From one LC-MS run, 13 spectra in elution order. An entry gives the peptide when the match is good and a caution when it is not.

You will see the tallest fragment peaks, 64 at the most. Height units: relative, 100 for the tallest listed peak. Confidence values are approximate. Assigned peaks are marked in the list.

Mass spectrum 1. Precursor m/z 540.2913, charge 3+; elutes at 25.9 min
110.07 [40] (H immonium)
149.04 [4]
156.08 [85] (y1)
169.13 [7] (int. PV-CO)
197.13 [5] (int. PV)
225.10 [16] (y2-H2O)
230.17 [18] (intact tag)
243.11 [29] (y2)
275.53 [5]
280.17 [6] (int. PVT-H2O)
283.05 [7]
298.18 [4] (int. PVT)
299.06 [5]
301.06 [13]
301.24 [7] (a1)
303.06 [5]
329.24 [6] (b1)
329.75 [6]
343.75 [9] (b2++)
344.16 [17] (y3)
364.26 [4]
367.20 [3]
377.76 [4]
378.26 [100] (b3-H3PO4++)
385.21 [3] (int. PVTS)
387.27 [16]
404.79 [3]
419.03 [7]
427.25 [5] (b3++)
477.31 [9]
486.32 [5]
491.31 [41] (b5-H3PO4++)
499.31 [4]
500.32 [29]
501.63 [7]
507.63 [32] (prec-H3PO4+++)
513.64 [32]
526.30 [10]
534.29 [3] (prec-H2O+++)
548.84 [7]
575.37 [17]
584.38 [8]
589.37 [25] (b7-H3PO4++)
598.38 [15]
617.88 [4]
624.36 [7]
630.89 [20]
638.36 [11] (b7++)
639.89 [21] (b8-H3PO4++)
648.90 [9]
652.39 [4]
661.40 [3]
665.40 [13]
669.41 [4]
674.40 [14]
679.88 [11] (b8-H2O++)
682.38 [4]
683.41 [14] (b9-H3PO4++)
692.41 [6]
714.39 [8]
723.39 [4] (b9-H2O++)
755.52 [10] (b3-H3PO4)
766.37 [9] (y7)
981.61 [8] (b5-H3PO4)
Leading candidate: (+229.16)-VK(+229.16)S(+79.97)PEPVTSH
Chance of being right: 99%
From protein: Titin (Ttn, A2ASS6)
Termini: one end was not made by the enzyme

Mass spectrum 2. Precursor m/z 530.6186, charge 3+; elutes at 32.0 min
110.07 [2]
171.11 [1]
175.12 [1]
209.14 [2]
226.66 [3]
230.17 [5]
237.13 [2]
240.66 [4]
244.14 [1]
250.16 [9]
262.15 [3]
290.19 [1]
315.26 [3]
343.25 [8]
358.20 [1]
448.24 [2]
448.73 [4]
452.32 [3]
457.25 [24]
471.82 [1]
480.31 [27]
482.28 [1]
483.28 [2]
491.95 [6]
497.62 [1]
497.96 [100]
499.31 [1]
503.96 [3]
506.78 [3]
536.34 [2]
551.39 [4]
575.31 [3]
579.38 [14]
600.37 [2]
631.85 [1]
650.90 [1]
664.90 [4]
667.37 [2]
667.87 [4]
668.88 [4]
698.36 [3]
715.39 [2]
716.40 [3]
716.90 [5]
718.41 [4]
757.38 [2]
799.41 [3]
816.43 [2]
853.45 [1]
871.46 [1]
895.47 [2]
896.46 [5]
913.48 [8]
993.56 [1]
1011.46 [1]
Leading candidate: unassigned

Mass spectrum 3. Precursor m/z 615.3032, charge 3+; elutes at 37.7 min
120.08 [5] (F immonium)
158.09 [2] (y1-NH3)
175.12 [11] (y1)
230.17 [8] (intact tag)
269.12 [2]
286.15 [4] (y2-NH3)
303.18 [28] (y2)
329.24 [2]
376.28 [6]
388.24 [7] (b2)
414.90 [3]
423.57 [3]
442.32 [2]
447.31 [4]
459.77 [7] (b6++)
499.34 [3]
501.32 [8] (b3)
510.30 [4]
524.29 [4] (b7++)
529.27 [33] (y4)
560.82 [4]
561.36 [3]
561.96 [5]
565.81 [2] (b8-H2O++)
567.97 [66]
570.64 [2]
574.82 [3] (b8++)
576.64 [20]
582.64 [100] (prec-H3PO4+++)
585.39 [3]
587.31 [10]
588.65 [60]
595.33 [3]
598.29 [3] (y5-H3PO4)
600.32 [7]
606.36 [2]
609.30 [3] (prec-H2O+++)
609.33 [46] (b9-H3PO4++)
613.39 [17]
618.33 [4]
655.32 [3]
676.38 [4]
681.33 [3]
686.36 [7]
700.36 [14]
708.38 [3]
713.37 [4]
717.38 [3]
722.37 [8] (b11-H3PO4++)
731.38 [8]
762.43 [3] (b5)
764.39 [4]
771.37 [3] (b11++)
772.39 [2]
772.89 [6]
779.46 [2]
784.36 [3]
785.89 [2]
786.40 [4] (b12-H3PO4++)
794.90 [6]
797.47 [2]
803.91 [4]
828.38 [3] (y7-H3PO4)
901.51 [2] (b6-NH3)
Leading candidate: (+229.16)-SALNFRETS(+79.97)PEQR
Chance of being right: 95%
From protein: Desmin (Des, P31001)
Termini: one end was not made by the enzyme

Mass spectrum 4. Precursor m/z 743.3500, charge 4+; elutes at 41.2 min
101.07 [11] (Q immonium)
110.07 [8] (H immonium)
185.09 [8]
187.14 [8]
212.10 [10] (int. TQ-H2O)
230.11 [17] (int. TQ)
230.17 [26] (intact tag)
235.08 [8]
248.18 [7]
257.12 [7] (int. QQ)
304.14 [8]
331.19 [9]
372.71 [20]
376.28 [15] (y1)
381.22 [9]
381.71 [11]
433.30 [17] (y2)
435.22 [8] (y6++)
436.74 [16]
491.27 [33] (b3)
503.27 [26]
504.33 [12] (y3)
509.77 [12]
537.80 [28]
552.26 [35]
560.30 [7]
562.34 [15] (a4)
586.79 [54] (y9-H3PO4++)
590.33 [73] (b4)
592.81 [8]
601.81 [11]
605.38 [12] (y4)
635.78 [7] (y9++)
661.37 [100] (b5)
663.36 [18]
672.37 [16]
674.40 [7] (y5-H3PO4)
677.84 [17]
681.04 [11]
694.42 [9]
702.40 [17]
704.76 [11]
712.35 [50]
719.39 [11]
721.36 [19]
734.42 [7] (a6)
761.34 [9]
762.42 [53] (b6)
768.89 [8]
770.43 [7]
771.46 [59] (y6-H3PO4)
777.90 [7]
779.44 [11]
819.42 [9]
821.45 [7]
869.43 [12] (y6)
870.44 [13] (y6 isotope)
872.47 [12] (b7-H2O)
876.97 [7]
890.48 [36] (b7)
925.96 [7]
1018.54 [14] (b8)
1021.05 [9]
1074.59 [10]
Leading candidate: (+229.16)-SSSVATQQTT(+79.97)LSSIPS(+79.97)HPS(+79.97)TAGK(+229.16)
Chance of being right: 45%
Other possibilities: (+229.16)-SSSVATQQTTLS(+79.97)SIPS(+79.97)HPS(+79.97)TAGK(+229.16) (prob. 25%); (+229.16)-SSSVATQQTTLSS(+79.97)IPS(+79.97)HPS(+79.97)TAGK(+229.16) (prob. 20%)
The site of the modification is ambiguous.

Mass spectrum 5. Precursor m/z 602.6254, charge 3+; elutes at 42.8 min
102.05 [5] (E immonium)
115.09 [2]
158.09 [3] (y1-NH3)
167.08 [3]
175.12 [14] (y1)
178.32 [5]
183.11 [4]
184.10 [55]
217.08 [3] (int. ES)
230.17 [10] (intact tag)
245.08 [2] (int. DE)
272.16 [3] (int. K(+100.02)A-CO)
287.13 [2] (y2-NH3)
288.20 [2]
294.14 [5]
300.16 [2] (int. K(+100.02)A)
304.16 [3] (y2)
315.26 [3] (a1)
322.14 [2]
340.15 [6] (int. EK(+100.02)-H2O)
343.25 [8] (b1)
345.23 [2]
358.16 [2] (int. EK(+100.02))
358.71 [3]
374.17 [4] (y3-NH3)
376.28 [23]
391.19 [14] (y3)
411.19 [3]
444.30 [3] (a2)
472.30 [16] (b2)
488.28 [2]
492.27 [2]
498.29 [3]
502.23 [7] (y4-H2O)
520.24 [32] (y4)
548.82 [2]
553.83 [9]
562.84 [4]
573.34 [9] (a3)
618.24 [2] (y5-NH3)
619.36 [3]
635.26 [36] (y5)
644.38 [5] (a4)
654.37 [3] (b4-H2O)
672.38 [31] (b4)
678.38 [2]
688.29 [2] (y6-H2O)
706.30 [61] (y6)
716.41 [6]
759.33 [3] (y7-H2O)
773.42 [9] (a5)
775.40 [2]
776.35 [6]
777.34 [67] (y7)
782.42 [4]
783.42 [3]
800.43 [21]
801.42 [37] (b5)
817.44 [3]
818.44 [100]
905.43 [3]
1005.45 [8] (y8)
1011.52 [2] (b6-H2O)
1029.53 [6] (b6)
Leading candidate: (+229.16)-LEEAEK(+100.02)AADESER
Chance of being right: 90%

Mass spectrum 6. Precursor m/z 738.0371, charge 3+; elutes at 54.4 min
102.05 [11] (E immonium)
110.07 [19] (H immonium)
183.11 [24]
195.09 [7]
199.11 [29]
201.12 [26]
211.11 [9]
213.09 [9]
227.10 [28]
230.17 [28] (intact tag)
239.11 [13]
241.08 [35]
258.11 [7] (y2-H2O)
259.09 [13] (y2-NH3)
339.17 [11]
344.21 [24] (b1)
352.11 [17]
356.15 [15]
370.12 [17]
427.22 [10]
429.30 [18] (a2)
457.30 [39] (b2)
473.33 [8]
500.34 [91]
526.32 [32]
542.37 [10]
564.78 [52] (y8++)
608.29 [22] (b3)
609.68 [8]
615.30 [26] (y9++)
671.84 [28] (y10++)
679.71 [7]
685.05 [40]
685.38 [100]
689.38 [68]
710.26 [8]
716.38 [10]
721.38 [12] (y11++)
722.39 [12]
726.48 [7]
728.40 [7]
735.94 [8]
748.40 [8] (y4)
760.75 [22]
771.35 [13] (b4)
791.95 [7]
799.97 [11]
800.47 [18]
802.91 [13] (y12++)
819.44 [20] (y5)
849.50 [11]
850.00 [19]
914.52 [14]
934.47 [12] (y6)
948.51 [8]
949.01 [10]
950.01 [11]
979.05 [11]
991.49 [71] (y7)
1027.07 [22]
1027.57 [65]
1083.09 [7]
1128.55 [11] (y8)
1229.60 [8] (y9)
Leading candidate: (+229.16)-NIC(+47.98)YVITHGDAK(+229.16)DQE
Chance of being right: 90%

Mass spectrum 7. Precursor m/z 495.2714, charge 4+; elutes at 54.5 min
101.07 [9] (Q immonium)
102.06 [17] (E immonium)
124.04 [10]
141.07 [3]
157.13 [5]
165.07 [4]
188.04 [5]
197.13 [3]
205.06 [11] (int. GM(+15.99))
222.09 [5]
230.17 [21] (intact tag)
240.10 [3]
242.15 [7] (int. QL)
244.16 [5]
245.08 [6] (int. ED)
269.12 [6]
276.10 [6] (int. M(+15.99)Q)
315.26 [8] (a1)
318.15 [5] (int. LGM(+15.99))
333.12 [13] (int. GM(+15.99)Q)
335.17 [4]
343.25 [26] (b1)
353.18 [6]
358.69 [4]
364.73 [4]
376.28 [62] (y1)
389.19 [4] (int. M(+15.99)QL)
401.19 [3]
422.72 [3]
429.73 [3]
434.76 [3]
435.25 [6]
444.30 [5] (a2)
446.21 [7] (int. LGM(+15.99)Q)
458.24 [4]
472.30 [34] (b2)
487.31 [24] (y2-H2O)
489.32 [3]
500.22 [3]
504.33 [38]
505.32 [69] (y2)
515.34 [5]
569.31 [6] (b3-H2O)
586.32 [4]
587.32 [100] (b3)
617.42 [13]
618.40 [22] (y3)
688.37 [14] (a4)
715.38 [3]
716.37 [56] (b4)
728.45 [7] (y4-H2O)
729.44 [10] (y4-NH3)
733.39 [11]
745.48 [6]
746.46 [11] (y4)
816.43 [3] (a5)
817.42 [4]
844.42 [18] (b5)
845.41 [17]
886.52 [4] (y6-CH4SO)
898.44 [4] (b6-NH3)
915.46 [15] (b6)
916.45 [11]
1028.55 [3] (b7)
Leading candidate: (+229.16)-IEDEQALGM(+15.99)QLQ(+0.98)K(+229.16)
Chance of being right: 45%
Other possibilities: (+229.16)-IEDEQALGM(+15.99)QLQK(+229.16) picked at isotope +1 (prob. 35%); (+229.16)-IEDEQALGM(+15.99)Q(+0.98)LQK(+229.16) (prob. 10%)

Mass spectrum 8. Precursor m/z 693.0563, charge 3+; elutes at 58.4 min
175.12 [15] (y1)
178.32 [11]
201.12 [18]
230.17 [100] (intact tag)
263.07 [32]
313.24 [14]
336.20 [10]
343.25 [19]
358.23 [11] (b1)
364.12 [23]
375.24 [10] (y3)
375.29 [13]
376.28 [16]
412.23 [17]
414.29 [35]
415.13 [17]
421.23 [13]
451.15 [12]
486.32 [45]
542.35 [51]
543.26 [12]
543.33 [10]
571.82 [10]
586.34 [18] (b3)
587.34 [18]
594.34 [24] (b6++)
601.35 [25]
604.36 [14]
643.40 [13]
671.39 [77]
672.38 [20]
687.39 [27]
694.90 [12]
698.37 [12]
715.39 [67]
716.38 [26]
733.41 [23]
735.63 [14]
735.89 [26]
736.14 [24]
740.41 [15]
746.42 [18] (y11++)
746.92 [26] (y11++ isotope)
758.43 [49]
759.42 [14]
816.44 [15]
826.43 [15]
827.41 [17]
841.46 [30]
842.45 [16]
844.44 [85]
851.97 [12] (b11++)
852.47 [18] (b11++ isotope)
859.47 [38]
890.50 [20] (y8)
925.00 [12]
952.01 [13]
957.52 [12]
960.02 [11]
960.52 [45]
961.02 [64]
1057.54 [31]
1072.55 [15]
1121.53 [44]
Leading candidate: (+229.16)-QLDEK(+229.16)DSLVSQ(+0.98)LSR
Chance of being right: 50%
Other possibilities: anything else (prob. 50%)

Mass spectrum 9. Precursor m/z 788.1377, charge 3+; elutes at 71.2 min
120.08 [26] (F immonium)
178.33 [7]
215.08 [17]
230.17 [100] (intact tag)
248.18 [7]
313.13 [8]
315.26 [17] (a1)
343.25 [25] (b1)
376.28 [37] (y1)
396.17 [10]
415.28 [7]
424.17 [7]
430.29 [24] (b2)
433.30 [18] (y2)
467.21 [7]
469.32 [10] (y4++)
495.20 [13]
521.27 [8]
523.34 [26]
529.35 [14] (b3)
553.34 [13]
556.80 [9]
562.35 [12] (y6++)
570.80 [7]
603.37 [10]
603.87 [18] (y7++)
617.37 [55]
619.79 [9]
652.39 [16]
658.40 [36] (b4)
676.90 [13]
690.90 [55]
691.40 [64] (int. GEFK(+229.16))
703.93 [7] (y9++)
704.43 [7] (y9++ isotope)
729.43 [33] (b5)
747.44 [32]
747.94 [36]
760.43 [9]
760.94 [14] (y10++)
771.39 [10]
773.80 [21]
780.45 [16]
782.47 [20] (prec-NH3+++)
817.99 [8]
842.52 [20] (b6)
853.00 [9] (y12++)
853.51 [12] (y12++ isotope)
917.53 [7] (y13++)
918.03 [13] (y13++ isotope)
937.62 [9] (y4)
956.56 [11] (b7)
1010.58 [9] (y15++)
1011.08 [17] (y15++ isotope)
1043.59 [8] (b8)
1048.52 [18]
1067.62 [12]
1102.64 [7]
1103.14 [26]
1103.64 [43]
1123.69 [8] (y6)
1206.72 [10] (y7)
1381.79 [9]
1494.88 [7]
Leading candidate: (+229.16)-LSVEALNSLT(-18.01)GEFK(+229.16)GK(+229.16)
Chance of being right: 90%
From protein: Creatine kinase M-type (Ckm, P07310)

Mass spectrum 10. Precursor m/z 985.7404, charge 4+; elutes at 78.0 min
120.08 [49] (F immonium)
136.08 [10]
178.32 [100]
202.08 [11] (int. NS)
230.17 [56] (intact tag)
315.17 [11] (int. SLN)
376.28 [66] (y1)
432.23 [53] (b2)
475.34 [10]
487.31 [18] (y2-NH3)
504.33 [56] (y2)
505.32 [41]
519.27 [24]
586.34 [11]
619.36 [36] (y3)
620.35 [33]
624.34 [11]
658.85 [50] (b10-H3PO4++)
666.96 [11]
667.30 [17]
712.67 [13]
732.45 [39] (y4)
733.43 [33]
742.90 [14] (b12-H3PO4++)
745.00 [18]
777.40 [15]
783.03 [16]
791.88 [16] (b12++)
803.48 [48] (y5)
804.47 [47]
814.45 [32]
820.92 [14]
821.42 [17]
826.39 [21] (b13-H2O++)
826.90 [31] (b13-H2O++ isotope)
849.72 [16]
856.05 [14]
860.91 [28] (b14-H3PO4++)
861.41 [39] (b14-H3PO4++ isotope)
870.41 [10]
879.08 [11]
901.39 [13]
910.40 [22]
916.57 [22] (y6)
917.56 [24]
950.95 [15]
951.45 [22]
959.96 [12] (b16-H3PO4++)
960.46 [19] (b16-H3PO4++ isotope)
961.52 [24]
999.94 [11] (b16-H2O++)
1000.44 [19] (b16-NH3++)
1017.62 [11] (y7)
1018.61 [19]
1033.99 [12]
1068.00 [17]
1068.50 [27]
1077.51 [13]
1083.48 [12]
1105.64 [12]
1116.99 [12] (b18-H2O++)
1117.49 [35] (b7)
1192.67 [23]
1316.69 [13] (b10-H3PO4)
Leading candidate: (+229.16)-SN(+0.98)PS(+79.97)HQRPLSPASC(+45.99)PTFSLNSLASSTLALDQK(+229.16)
Chance of being right: 90%
From protein: Muscular LMNA-interacting protein (Mlip, Q5FW52)

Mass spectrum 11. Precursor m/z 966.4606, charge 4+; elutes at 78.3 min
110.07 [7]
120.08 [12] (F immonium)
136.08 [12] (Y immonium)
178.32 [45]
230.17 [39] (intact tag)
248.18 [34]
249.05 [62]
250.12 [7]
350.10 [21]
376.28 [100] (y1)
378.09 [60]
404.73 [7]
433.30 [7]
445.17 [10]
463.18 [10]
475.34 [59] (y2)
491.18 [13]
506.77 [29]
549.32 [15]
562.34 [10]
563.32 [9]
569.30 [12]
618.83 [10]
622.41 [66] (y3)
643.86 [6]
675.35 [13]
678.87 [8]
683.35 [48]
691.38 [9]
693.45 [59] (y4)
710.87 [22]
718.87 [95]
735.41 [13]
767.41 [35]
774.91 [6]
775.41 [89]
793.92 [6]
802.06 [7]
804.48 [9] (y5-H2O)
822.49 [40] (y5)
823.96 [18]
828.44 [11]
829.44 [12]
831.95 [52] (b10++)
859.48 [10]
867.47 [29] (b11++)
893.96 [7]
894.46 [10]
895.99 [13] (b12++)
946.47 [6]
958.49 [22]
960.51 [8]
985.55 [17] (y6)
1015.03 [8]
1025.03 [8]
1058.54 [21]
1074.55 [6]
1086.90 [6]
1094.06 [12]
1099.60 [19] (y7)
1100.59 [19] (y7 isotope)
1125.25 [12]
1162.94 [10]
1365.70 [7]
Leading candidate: (+229.16)-LTEDEVEK(+229.16)LM(+15.99)AGQEDS(+79.97)N(+0.98)GC(+45.99)INYEAFVK(+229.16)
Chance of being right: 40%
Other possibilities: (+229.16)-LTEDEVEK(+229.16)LM(+15.99)AGQEDS(+79.97)NGC(+45.99)INYEAFVK(+229.16) picked at isotope +1 (prob. 30%); (+229.16)-LTEDEVEK(+229.16)LM(+15.99)AGQ(+0.98)EDS(+79.97)NGC(+45.99)INYEAFVK(+229.16) (prob. 15%); anything else (prob. 15%)
The extra dalton could be deamidation or an isotope peak.
From protein: Myosin light chain 3 (Myl3, P09542)

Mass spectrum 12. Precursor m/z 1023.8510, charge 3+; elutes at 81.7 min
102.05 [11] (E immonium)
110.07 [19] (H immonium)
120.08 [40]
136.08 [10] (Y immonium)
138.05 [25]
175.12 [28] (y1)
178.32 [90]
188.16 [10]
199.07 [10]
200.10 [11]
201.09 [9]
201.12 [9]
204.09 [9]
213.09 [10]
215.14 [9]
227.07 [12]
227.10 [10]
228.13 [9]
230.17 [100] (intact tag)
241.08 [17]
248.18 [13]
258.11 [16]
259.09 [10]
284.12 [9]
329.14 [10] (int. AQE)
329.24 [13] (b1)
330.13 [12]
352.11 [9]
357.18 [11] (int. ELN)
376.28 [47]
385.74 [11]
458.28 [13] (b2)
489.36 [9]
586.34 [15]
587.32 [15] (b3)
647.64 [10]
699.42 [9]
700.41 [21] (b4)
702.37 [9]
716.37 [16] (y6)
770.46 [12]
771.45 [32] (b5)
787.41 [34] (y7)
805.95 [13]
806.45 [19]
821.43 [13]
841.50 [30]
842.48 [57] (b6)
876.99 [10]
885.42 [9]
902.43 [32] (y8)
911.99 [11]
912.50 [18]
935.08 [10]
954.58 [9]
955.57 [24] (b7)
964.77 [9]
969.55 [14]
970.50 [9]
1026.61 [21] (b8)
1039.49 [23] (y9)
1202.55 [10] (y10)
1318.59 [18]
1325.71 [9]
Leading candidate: (+229.16)-VEQ(+0.98)IAAIAQELNELDYHDAVNVNDR
Chance of being right: 90%
From protein: Alpha-actinin-2 (Actn2, Q9JI91)

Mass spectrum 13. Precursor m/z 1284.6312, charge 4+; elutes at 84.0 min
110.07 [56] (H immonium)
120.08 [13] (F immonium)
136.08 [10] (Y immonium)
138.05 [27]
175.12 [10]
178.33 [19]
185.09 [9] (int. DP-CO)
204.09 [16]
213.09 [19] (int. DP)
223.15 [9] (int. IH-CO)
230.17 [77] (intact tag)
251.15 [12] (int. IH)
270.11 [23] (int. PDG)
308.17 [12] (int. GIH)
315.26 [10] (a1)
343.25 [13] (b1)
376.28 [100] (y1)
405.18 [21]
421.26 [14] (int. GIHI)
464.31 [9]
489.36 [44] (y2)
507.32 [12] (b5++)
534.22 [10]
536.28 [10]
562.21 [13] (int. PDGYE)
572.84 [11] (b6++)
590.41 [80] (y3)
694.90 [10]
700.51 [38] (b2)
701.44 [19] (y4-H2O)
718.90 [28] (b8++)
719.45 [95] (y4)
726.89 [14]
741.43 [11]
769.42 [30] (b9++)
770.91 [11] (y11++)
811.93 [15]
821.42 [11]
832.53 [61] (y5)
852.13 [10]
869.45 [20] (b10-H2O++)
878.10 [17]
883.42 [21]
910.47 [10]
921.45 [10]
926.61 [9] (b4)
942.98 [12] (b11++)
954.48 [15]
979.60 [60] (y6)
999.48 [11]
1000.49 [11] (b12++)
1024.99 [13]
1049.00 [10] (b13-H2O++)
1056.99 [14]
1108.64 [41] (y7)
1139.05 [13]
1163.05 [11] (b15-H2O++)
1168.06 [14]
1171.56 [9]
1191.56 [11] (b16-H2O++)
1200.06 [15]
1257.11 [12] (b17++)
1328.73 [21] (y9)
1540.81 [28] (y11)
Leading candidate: (+229.16)-LK(+229.16)PESMYETW(+31.99)EDDLDGIHIVAFAEEADPDGYEFLETLK(+229.16)
Chance of being right: 85%
Other possibilities: anything else (prob. 15%)
From protein: Calsequestrin-1 (Casq1, O09165)

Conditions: The sample analysed here came from Mus musculus. The sample: strain: C57BL/6J; material: quadriceps muscle; extract: TiO2 phosphopeptide enrichment (acetyl-lysine flow-through); sex: male; mixed groups: young, aged, aged + Corylin, pooled reference. enzyme=trypsin. Instrument for these spectra: Orbitrap Fusion Lumos.